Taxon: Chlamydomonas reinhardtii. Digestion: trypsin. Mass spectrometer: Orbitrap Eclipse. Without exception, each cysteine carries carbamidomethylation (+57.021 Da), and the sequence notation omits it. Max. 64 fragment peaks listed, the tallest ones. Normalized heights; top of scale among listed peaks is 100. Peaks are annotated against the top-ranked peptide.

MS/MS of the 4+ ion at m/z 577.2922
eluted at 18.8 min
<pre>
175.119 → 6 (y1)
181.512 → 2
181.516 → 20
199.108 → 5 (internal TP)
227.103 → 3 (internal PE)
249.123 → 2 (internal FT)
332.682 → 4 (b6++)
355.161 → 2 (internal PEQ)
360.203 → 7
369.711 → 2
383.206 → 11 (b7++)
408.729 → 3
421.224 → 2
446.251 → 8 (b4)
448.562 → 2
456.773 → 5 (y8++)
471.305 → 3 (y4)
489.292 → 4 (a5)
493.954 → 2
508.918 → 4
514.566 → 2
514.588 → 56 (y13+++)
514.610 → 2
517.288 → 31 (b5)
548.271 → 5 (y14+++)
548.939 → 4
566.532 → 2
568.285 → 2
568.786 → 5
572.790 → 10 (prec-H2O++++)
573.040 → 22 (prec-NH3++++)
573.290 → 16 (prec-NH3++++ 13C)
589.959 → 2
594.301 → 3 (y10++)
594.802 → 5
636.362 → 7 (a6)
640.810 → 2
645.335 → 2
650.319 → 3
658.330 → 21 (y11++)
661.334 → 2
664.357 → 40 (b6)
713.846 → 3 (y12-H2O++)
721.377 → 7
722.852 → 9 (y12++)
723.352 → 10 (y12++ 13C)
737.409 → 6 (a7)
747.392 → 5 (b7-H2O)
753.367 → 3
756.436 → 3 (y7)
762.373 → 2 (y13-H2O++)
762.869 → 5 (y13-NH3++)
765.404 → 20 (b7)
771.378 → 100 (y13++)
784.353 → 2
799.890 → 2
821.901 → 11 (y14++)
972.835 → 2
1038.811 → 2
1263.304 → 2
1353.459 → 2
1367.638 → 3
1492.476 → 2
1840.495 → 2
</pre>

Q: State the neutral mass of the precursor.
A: 2305.140 Da, found by subtracting 1.00728 from the m/z and multiplying the difference by 4.

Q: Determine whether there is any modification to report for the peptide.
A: No, there is none to report.

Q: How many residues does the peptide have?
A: The peptide is 20 residues long.

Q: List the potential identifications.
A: {"RAFAAFTPEQCDRPSTPAKR": "secure, 99%"}

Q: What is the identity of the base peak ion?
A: The signal at m/z 771.378 corresponds to y13++, namely the last 13 residues (PEQCDRPSTPAKR), charge 2+.

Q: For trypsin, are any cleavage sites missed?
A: n = 2; after R1 and K19.

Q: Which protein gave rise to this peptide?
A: Dynein alpha chain, flagellar outer arm (ODA11, Q39610), residues 4006 to 4025 (other genes whose proteins hold it: 1).